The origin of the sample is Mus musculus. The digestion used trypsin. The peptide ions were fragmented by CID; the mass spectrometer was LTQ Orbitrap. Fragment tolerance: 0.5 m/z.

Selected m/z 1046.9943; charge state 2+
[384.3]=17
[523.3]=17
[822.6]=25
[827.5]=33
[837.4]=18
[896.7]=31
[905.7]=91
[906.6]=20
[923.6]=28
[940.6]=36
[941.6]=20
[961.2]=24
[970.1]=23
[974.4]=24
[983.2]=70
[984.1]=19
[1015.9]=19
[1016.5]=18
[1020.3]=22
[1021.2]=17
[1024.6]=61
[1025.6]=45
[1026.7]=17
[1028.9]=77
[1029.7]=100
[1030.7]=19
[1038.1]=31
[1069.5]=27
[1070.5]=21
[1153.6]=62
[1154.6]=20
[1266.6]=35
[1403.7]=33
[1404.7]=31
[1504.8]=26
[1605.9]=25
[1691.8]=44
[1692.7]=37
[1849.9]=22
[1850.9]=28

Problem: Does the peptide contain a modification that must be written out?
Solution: No, none to report.

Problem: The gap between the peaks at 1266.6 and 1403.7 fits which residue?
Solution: Gap: 137.1 | Match: histidine (H) | Residue mass: 137.1

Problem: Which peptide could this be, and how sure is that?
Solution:
1) GPEGFTTHLETTFTGDGTPK	very strong

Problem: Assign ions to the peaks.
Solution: 384.3 [y4-H2O] | 822.6 [y8] | 827.5 [b8] | 896.7 [y17-H2O++] | 905.7 [y17++] | 923.6 [y9] | 940.6 [b9] | 941.6 [b9 isotope] | 961.2 [y18-H2O++] | 970.1 [y18++] | 1024.6 [y10] | 1025.6 [y10 isotope] | 1038.1 [precursor-H2O++] | 1069.5 [b10] | 1070.5 [b10 isotope] | 1153.6 [y11] | 1154.6 [y11 isotope] | 1266.6 [y12] | 1403.7 [y13] | 1404.7 [y13 isotope] | 1504.8 [y14] | 1605.9 [y15] | 1691.8 [b16] | 1692.7 [b16 isotope] | 1849.9 [b18] | 1850.9 [b18 isotope]

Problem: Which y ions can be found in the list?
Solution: y8, y9, y10, y11, y12, y13, y14, y15, y17 and y18.

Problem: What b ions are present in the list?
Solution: b8, b9, b10, b16 and b18.

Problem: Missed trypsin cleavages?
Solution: Zero missed sites.